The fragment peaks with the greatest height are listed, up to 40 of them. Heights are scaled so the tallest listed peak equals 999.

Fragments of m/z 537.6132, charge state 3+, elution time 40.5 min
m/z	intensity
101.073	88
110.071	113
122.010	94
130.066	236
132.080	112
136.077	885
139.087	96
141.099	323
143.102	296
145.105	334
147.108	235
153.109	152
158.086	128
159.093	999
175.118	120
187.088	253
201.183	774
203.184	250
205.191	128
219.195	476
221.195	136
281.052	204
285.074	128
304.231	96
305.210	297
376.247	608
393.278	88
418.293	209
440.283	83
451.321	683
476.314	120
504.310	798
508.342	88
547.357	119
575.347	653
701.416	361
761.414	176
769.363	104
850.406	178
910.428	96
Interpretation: [iTRAQ8plex]-AQAWC[Methylthio]YSK[iTRAQ8plex]
Confidence in the match: 99%
PTMs: an iTRAQ 8-plex tag on the N-terminus, methylthio (MMTS) blocking on C5 and an iTRAQ 8-plex tag on K8 | Formula: C58[13C]14H111N17[15N]2O18S2 | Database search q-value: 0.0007 | Protein's organism: Homo sapiens
What each peak is:
m/z 101.07: imm(Q)
m/z 136.08: imm(Y)
m/z 159.09: imm(W)
m/z 376.25: b(1)
m/z 451.32: y(1)
m/z 476.31: a(2)
m/z 504.31: b(2)
m/z 547.36: a(3)
m/z 575.35: b(3)
m/z 701.42: y(3)
m/z 761.41: b(4)
m/z 850.41: y(4)
m/z 910.43: b(5)

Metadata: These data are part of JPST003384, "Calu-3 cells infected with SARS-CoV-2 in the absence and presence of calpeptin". Derived from Homo sapiens. Experimental condition: strain: Calu-3; material: cells. The digestion used trypsin. Spectra from TripleTOF 5600.